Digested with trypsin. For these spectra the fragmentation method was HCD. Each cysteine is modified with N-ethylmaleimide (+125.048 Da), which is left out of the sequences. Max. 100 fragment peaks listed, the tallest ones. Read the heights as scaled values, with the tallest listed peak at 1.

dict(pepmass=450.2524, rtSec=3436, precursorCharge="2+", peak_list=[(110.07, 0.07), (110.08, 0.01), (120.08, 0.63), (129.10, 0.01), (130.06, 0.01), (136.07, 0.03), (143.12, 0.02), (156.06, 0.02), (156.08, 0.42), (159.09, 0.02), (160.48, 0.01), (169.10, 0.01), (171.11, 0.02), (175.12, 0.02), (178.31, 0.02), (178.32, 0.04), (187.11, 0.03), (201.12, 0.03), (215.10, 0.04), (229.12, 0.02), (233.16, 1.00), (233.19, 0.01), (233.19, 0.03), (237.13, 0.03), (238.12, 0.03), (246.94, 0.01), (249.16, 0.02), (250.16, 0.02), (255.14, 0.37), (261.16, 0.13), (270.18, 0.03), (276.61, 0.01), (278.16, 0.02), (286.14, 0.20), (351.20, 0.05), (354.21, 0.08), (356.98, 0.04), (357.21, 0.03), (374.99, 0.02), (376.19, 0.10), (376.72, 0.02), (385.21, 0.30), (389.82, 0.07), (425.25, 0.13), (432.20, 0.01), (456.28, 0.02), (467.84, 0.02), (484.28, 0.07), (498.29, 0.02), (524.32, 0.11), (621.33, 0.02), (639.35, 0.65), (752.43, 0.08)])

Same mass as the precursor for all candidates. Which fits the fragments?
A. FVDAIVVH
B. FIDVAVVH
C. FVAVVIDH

Answer: B
Matches among the b and y ions: 5 for A, 10 for B and 3 for C.

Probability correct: 0.99
Fragment annotation: a2+ (233.16) | y6+ (639.35) | Imm-F (120.08) | y1+ (156.08) | y2+ (255.14) | int(DVAV) (385.21) | int(DVA) (286.14) | b2+ (261.16) | y4+ (425.25) | y5+ (524.32) | b3+ (376.19) | y3+ (354.21) | y7+ (752.43) | Imm-H (110.07) | int(DV) (215.10) | int(VAV) (270.18) | int(DV-CO) (187.11) | int(ID-CO) (201.12) | y2-H2O+ (237.13) | y6-H2O+ (621.33) | int(ID) (229.12) | y7++ (376.72) | int(VA) (171.11) | int(VA-CO) (143.12)